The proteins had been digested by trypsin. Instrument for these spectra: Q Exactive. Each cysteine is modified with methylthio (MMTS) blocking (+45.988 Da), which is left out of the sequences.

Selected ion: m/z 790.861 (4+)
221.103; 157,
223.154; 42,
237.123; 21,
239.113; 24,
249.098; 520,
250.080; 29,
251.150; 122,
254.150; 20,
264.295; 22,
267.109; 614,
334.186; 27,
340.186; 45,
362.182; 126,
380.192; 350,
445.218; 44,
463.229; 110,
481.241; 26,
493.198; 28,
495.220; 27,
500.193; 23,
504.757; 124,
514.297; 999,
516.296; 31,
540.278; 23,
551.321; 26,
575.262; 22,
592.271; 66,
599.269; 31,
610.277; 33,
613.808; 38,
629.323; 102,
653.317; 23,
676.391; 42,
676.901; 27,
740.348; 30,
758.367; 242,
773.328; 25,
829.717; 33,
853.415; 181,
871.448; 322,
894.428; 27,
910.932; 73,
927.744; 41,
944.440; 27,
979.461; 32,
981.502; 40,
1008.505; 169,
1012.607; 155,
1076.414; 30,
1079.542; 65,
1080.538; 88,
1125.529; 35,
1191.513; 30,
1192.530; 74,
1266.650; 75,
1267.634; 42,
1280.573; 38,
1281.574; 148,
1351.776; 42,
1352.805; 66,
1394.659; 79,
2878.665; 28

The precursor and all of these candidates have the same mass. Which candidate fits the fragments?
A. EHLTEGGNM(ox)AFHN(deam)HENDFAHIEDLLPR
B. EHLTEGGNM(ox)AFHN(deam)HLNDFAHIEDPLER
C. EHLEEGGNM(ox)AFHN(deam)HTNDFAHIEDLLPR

Selected: B, EHLTEGGNM(ox)AFHN(deam)HLNDFAHIEDPLER.

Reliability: 90%
Other candidates: EHLTEGGNM(ox)AFHNHLN(deam)DFAHIEDPLER, probability 5%
Peak assignments, assuming the first: 223.154 is int HL-28, 239.113 is a2, 249.098 is b2-18, 251.150 is int HL, 267.109 is b2, 340.186 is int PLE, 362.182 is b3-18, 380.192 is b3, 463.229 is b4-18, 481.241 is b4, 493.198 is b9^2, 495.220 is int HIED, 504.757 is y8^2, 514.297 is y4, 540.278 is y9^2, 592.271 is b5-18, 610.277 is b5, 613.808 is y10^2, 629.323 is y5, 653.317 is y16^3, 740.348 is y6-18, 758.367 is y6, 853.415 is y14^2, 871.448 is y7, 910.932 is y15^2, 927.744 is y24^3, 979.461 is y16^2, 1008.505 is y8, 1079.542 is y9, 1080.538 is y9 13C